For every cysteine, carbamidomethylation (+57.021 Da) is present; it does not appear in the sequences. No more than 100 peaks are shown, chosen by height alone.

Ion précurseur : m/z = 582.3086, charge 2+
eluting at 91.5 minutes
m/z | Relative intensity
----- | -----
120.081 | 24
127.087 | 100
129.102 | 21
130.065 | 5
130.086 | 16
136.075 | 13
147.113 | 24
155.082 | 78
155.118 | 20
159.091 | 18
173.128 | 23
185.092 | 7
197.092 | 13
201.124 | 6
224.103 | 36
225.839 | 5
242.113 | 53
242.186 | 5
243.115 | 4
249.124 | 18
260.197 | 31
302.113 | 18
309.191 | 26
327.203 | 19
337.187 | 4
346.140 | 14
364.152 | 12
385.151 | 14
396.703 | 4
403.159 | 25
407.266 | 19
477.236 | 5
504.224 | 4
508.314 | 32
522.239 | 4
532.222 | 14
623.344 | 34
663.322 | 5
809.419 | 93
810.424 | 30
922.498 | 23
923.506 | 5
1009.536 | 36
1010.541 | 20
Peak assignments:
  147.113 y1 +K
  260.197 y2 +L
  407.266 y3 +F
  508.314 y4 +T
  623.344 y5 +D
  809.419 y6 +W
  922.498 y7 +I
  1009.536 y8 +S
  155.082 b2 +GP
  242.113 b3 +S
  129.102 y1-H2O
  130.086 y1-NH3
  242.186 y2-H2O
  396.703 y6-NH3²⁺
  224.103 b3-H2O
  337.187 b4-H2O
  127.087 a2
  173.128 internal SI-CO
  185.092 internal PS
  201.124 internal SI
  249.124 internal TF
  302.113 internal WD
  346.140 internal DTF-H2O
  364.152 internal DTF
  385.151 internal WDT-H2O
  403.159 internal WDT
  477.236 internal DTFL
  120.081 F immonium
  159.091 W immonium
  243.115 b3 iso1
  810.424 y6 iso1
  923.506 y7 iso1
  1010.541 y8 iso1
Leading candidate: GPSIWDTFLK (confidence 99%)
Modifications: none; Mass error: +0.3 ppm; Share of listed intensity explained: 87%; Bonds covered: 8 of 9; Observed mass: 1162.603 Da; Order not fixed by the main ion series: G1-P2

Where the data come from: The biological source of the sample is Solanum lycopersicum. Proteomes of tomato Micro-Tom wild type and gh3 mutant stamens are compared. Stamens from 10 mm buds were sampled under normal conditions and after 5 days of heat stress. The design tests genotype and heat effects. Conditions of this sample: strain: Micro-Tom; material: stamens from 10 mm floral buds. The peptides come from proteins digested with trypsin. Data were collected on Q Exactive.